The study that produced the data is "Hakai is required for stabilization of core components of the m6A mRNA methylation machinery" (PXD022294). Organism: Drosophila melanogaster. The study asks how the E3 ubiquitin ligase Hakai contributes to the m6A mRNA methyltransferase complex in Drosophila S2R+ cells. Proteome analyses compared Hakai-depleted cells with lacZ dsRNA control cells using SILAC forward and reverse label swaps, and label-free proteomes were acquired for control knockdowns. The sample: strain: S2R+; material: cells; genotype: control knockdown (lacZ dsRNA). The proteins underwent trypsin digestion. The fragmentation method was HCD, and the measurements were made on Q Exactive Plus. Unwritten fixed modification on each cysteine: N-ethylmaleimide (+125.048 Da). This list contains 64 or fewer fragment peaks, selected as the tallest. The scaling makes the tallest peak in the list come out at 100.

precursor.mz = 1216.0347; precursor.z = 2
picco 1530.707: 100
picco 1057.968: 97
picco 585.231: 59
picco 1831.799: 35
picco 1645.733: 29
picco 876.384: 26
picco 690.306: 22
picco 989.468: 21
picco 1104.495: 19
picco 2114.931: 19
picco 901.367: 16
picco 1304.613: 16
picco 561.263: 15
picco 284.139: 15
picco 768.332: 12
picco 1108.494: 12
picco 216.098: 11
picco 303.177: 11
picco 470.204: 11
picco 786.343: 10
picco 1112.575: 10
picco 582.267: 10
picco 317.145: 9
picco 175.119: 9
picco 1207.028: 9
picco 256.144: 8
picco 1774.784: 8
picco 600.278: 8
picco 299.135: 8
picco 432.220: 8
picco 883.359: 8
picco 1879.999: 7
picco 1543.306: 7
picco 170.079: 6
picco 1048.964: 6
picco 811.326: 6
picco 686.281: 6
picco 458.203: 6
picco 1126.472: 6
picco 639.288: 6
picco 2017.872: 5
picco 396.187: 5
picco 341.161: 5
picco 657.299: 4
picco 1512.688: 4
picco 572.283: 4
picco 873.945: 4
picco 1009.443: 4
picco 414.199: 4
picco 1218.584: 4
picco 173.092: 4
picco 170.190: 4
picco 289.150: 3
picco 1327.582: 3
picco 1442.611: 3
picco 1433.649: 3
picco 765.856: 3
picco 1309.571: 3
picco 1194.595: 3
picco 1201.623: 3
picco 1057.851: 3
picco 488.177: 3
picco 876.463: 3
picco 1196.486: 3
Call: SGATPWGEDPESLDLWEEEQR, 99%
Explained intensity: 91%
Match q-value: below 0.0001
Protein match: RNA helicase (Prp16, Q9VY54)
Residues: 299-319
Taxon: Drosophila melanogaster
Precursor neutral mass: 2430.055 Da
Assignments: y1 (175.12), y2 (303.18), y3 (432.22), y4 (561.26), y5 (690.31), y6 (876.38), y7 (989.47), y8 (1104.50), y10 (1304.61), y11 (1433.65), y12 (1530.71), y12²⁺ (765.86), y13 (1645.73), y14 (1774.78), y15 (1831.80), y16 (2017.87), y16²⁺ (1009.44), y17 (2114.93), y17²⁺ (1057.97), y18²⁺ (1108.49), b3 (216.10), b4 (317.15), b5 (414.20), b6 (600.28), b7 (657.30), b8 (786.34), b9 (901.37), b13 (1327.58), b14 (1442.61), y12-H2O (1512.69), y17-H2O²⁺ (1048.96), b4-H2O (299.14), b5-H2O (396.19), b6-H2O (582.27), b7-H2O (639.29), b8-H2O (768.33), b9-H2O (883.36), b12-H2O (1196.49), b13-H2O (1309.57), a4 (289.15), a6 (572.28), prec-H2O²⁺ (1207.03), int(AT) (173.09), int(PW-CO) (256.14), int(PW) (284.14), int(PWG) (341.16), int(PWGE) (470.20), int(WGED) (488.18), int(PWGED) (585.23)